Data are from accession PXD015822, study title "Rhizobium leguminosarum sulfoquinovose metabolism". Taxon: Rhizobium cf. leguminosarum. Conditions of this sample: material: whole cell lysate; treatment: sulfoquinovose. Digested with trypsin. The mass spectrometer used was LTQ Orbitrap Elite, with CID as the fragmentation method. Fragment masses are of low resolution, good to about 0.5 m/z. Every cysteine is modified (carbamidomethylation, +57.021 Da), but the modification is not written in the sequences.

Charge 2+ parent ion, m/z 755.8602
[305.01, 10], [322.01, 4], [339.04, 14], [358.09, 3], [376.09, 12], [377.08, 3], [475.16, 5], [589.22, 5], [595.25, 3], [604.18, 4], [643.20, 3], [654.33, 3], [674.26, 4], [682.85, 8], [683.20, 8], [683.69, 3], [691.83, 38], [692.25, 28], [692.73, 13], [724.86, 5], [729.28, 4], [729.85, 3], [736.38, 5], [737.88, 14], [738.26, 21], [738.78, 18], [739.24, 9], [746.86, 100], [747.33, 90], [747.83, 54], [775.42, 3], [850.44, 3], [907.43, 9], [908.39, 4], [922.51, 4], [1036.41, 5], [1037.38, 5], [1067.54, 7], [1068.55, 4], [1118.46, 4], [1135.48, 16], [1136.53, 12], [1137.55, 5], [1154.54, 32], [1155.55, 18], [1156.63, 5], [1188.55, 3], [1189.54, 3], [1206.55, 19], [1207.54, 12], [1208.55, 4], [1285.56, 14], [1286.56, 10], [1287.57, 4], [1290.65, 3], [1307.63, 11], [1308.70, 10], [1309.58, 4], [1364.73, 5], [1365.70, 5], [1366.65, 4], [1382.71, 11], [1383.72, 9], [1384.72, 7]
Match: KPMSCGNFNVATGK [confident]
PTMs: only the fixed ones
Elemental formula: C63H103N19O20S2
Monoisotopic mass: 1509.7068 Da
Neutral mass: 1509.706 Da
Matched peaks: 305.01 [y3]; 339.04 [b3-H2O]; 376.09 [y4]; 377.08 [y4 M+1]; 475.16 [y5]; 589.22 [y6]; 604.18 [b5]; 682.85 [b13++ or y13-H2O++]; 691.83 [y13++]; 736.38 [y7]; 746.86 [precursor-H2O++]; 775.42 [b7]; 850.44 [y8]; 907.43 [y9]; 908.39 [y9 M+1]; 922.51 [b8]; 1036.41 [b9]; 1067.54 [y10]; 1068.55 [y10 M+1]; 1118.46 [b10-NH3]; 1135.48 [b10]; 1154.54 [y11]; 1155.55 [y11 M+1]; 1188.55 [b11-H2O]; 1206.55 [b11]; 1207.54 [b11 M+1]; 1285.56 [y12]; 1286.56 [y12 M+1]; 1290.65 [b12-NH3]; 1307.63 [b12]; 1308.70 [b12 M+1]; 1382.71 [y13]; 1383.72 [y13 M+1]